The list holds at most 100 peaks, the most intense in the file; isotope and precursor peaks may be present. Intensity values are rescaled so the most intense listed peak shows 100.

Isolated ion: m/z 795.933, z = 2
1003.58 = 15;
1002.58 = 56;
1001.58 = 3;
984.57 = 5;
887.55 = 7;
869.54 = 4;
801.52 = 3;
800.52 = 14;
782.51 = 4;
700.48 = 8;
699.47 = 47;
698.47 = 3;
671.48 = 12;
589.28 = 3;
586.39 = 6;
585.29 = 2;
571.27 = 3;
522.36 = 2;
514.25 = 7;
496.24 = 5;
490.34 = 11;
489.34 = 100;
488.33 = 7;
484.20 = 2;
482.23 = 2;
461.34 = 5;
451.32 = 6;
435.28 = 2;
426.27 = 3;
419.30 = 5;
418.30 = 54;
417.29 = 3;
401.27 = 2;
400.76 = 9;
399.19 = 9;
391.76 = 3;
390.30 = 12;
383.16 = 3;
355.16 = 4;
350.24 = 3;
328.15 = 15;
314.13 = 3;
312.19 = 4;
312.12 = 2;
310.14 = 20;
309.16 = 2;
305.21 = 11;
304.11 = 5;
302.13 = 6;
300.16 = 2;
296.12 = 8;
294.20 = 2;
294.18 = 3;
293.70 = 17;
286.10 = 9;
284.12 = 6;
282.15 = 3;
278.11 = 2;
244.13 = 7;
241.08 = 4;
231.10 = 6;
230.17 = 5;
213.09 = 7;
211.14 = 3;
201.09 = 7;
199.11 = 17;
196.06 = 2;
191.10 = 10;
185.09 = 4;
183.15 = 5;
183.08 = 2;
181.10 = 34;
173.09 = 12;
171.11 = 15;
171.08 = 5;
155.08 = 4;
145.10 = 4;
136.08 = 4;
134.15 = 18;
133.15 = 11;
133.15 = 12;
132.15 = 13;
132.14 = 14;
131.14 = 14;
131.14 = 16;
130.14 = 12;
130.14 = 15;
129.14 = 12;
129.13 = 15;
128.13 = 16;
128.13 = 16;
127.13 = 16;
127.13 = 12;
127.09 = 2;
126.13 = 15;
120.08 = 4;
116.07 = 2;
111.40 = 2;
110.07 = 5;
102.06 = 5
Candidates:
1) [TMTpro]-LAPITSDPTEATA	very strong, 99%
Mods: a TMTpro tag on the N-terminus | Molecular formula: C63[13C]7H116N14[15N]2O25 | Calculated mass: 1589.8473 Da | Explained intensity: 86% | Bonds covered: 8 of 12 | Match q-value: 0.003 | Neutral mass: 1589.851 Da
Fragment assignments: 102.06 [imm E], 126.13 [tag reporter], 127.13 [tag reporter], 127.13 [tag reporter], 128.13 [tag reporter], 128.13 [tag reporter], 129.13 [tag reporter], 129.14 [tag reporter], 130.14 [tag reporter], 130.14 [tag reporter], 131.14 [tag reporter], 131.14 [tag reporter], 132.14 [tag reporter], 132.15 [tag reporter], 133.15 [tag reporter], 133.15 [tag reporter], 134.15 [tag reporter], 171.11 [PT-CO internal], 173.09 [y2-H2O], 181.10 [PT-H2O internal], 183.08 [EA-H2O internal], 183.15 [PI-CO internal], 185.09 [DP-CO internal], 191.10 [y2], 199.11 [PT internal], 201.09 [EA internal], 211.14 [PI internal], 213.09 [DP internal], 231.10 [TE internal], 244.13 [y3-H2O], 284.12 [TEA-H2O internal], 286.10 [TSD-H2O internal], 294.18 [PIT-H2O internal], 296.12 [DPT-H2O internal], 302.13 [TEA internal], 304.11 [TSD internal], 305.21 [intact tag], 310.14 [PTE-H2O internal], 312.19 [PIT internal], 314.13 [DPT internal], 328.15 [PTE internal], 390.30 [a1], 399.19 [PTEA internal], 418.30 [b1], 419.30 [b1+i], 461.34 [a2], 489.34 [b2], 490.34 [b2+i], 514.25 [PITSD internal], 571.27 [y6-H2O], 586.39 [b3], 589.28 [y6], 671.48 [a4], 699.47 [b4], 700.48 [b4+i], 782.51 [b5-H2O], 800.52 [b5], 801.52 [b5+i], 869.54 [b6-H2O], 887.55 [b6], 984.57 [b7-H2O], 1002.58 [b7], 1003.58 [b7+i]

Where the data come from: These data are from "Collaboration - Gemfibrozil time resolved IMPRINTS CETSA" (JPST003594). Species of origin: Homo sapiens. Experimental condition: strain: PC3; fraction: 7. Proteolysis: trypsin. Acquisition: HCD on Q Exactive.